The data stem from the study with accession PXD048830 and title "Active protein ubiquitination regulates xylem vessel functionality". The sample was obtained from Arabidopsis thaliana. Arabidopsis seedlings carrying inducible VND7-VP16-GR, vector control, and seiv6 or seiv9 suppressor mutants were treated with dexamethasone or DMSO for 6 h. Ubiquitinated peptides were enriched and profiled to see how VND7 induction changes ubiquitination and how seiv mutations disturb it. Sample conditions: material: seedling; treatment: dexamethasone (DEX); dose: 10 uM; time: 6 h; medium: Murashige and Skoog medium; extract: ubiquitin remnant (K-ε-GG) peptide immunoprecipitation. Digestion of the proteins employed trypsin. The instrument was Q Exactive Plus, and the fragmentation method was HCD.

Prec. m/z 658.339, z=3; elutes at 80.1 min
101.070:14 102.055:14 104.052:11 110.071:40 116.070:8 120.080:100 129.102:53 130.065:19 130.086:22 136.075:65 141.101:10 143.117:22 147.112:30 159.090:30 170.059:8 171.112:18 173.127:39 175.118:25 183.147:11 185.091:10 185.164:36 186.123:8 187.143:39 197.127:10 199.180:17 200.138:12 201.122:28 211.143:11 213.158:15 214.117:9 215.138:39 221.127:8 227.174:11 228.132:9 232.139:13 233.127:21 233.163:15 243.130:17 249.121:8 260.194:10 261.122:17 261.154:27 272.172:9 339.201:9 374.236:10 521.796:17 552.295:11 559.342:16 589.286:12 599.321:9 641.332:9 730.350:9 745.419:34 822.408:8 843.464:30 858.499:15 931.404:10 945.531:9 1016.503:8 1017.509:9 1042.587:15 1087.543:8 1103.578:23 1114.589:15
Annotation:
  147.112 y1 +K
  260.194 y2 +L
  187.143 y3++ +L
  559.342 y5 +AD
  745.419 y6 +W
  858.499 y7 +L
  945.531 y8 +S
  1042.587 y9 +P
  521.796 y9++
  171.112 b2 +LG
  931.404 b9
  129.102 y1-H2O
  130.086 y1-NH3
  143.117 a2
  159.090 imm W
Peptide matches:
* LGDSSK[GG]GGDPSLWADLLK - 99%
Calculated mass: 1971.9902 Da; Matched intensity: 28%; Backbone bonds with an ion: 9 of 17; Precursor neutral mass: 1971.995 Da